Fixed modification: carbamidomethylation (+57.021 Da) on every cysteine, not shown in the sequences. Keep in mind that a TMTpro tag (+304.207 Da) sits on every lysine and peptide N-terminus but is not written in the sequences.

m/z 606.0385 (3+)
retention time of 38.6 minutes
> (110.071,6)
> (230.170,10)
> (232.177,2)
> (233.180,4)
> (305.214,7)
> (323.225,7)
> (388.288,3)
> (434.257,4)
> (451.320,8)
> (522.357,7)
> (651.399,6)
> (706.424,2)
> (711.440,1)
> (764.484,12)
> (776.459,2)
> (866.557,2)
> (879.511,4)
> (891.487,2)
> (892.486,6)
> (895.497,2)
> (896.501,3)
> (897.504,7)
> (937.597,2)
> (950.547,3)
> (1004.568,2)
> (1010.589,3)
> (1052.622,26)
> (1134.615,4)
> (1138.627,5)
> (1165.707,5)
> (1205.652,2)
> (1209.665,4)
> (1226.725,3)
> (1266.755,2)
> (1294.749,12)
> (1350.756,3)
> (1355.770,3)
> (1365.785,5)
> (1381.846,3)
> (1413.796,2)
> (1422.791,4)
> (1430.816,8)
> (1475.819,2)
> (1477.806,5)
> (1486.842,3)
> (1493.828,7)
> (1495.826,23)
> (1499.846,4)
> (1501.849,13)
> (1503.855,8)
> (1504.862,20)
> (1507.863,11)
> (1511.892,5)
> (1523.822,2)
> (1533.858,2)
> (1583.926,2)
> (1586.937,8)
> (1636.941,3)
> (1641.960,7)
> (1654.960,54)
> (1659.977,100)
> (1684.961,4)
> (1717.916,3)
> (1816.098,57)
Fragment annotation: y1 (451.320); y2 (522.357); y3 (651.399); y4 (764.484); y5 (879.511); y6 (950.547); b1 (434.257); b2 (866.557); b3 (937.597); b4 (1052.622); b5 (1165.707); b6 (1294.749); b7 (1365.785); a6 (1266.755); prec (1816.098); tag ion (305.214)
Best hit: EKADIEAK - 0.99
Modifications: only the fixed ones
Molecular formula: C62[13C]21H141N13[15N]6O24
Theoretical neutral mass: 1815.0923 Da
Intensity explained: 30%
Backbone bonds with an ion: 7 of 7
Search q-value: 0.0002
Observed mass: 1815.094 Da

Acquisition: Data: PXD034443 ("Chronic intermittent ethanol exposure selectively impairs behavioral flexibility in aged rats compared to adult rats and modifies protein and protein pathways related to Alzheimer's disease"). Sample origin: Rattus norvegicus. Sample conditions: material: hippocampus; time: young adult (8 weeks old at start); tmt mix: ethanol gavage and water gavage rats; fraction: 24. The peptides result from digestion with trypsin. The experiment used Q Exactive HF as its mass spectrometer.